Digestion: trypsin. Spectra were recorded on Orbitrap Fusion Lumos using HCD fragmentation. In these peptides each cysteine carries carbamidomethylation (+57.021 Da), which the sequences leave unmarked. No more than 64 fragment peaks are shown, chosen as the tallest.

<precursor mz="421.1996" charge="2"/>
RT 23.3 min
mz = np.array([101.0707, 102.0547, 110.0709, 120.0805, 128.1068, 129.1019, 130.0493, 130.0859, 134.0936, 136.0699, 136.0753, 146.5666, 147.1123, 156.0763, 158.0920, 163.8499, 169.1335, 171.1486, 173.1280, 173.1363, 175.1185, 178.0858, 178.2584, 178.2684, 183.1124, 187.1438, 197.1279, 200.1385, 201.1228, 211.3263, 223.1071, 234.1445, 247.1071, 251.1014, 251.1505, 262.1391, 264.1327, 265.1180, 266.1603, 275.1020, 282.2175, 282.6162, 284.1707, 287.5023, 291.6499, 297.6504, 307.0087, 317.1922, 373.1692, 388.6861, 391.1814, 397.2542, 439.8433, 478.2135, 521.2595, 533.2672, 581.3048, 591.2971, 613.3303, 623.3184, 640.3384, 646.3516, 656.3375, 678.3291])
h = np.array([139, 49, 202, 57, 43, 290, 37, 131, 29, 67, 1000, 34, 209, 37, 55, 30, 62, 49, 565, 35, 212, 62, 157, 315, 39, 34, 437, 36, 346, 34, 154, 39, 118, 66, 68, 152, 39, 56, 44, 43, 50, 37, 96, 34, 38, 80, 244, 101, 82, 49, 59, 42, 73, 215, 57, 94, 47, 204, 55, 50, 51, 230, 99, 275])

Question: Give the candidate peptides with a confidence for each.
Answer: YSLSEDK - 99%

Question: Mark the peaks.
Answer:
- 102.05: Imm-E
- 129.10: y1-H2O
- 130.09: y1-NH3
- 136.08: Imm-Y
- 147.11: y1
- 223.11: a2
- 251.10: b2
- 262.14: y2
- 373.17: y3-H2O
- 391.18: y3
- 478.21: y4
- 591.30: y5
- 678.33: y6

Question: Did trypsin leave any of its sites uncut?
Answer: None.

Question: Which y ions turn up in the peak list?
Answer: y1, y2, y3, y4, y5 and y6.

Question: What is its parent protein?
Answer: Plexin-A1 (PLXNA1, A0A8I5R683, Papio anubis), residues 1700 to 1706 (other genes whose proteins hold it: 3).

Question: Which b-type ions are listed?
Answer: b2.